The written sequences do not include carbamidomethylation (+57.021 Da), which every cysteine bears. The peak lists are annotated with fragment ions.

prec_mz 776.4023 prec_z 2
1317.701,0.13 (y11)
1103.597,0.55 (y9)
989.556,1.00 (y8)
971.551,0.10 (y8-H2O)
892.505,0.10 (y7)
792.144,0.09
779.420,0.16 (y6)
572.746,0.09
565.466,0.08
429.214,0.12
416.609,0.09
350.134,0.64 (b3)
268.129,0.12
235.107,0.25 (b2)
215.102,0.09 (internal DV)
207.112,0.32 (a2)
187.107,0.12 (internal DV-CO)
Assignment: SFDVNPLGTWFLR, probability 99%
Calculated mass: 1550.7882 Da
Mass error: +1.2 ppm
Protein: Putative oxysterol-binding protein (CTHT_0014900, G0S1U9)
Residues: 980-992
Taxon: Chaetomium thermophilum
Order taken from the database: S1-F2, G8-R13

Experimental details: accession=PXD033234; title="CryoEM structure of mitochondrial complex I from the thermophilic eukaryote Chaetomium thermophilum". This one is from Thermochaetoides thermophila. Mitochondrial complex I was purified from the thermophilic fungus Chaetomium thermophilum for a cryo-EM structure study. A single proteomic run checks the protein composition of the purified complex. Recorded for this sample: material: purified mitochondrial complex I. Protease used: trypsin. MS instrument: Orbitrap Fusion Lumos | fragmentation: HCD.